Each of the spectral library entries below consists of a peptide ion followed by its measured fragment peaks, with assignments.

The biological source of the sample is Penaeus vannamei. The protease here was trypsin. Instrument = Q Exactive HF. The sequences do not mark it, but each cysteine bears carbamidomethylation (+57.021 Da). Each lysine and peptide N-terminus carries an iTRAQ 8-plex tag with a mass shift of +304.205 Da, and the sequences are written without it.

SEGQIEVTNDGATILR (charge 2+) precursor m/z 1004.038
139.086; 8.5
141.093; 13.2
143.101; 12.9
143.110; 4.9
145.099; 17.9
145.109; 6.1
147.109; 11.4
149.116; 7.1
158.092; 3.6 [y1-NH3]
159.103; 4.2
163.110; 8.9
175.118; 33.7 [y1]
197.127; 8.1
201.182; 29.4
203.182; 3.8
219.192; 19.0
271.176; 7.1 [y2-NH3]
285.107; 7.2
288.201; 6.4 [y2]
301.417; 3.6
302.170; 23.7
303.101; 3.7
304.222; 7.0
305.206; 21.6
374.229; 17.7
390.294; 12.2
392.241; 22.7 [b1]
401.286; 4.8 [y3]
418.289; 100.0
420.235; 5.0
481.226; 6.5
488.179; 5.0
493.289; 8.9 [a2]
503.274; 5.3 [b2-H2O]
521.283; 23.8 [b2]
578.305; 11.9 [b3]
584.364; 7.7
586.271; 16.8
595.334; 7.1
630.392; 95.5 [y6]
678.371; 9.7 [a4]
706.362; 31.3 [b4]
745.413; 3.8 [y7]
791.454; 5.1 [a5]
819.444; 13.3 [b5]
859.456; 6.3 [y8]
948.490; 18.9 [b6]
960.505; 16.7 [y9]
987.523; 3.4
995.034; 8.0 [precursor-H2O^2]
995.535; 14.0 [precursor-H2O^2+i]
1047.565; 10.6 [b7]
1059.577; 14.9 [y10]
1188.620; 15.2 [y11]
1301.702; 11.1 [y12]
1377.672; 7.7 [b10]
1486.786; 14.6 [y14]
1615.816; 6.7 [y15]
1685.840; 5.6
1702.860; 29.4 [b14-NH3]
1788.875; 4.2
1846.937; 3.7
1864.978; 8.1
1865.951; 6.1
Assignment confidence: 99%

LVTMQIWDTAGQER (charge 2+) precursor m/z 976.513
110.071; 3.6
136.076; 3.5
139.087; 7.2
141.093; 16.3
143.102; 8.2
145.099; 13.8
145.110; 4.2
147.110; 14.7
149.116; 6.7
155.082; 4.3
159.104; 4.3
163.111; 5.9
175.119; 16.9 [y1]
186.087; 3.3
201.182; 14.7
203.184; 9.7
205.191; 6.2
219.172; 5.8
219.194; 10.9
221.194; 8.2
223.201; 4.5
229.155; 4.1
253.079; 24.0
255.085; 7.6
268.165; 4.0
274.121; 3.2
286.177; 4.2
289.099; 3.4
304.226; 7.5
305.207; 22.5
368.108; 4.8
390.298; 14.5 [a1]
417.291; 6.6
418.292; 100.0 [b1]
432.165; 6.3
433.244; 6.2
451.316; 6.4
487.314; 11.0
489.244; 3.3 [y4]
489.370; 3.6 [a2]
517.361; 14.3 [b2]
531.375; 4.7
543.242; 3.7 [y5-NH3]
550.321; 7.2
559.292; 3.6
578.321; 36.6
600.397; 12.7 [b3-H2O]
618.415; 5.0 [b3]
661.327; 27.6 [y6]
663.413; 11.1
691.405; 29.7
748.429; 31.1
791.458; 4.4
863.492; 4.0
877.514; 6.3 [b5]
958.569; 3.2
962.427; 7.2 [y8]
990.599; 4.6 [b6]
1075.525; 5.0 [y9]
1203.585; 3.6 [y10]
1334.632; 4.8 [y11]
1435.662; 11.4 [y12]
1534.741; 12.2 [y13]
1647.819; 12.6
Assignment confidence: 99%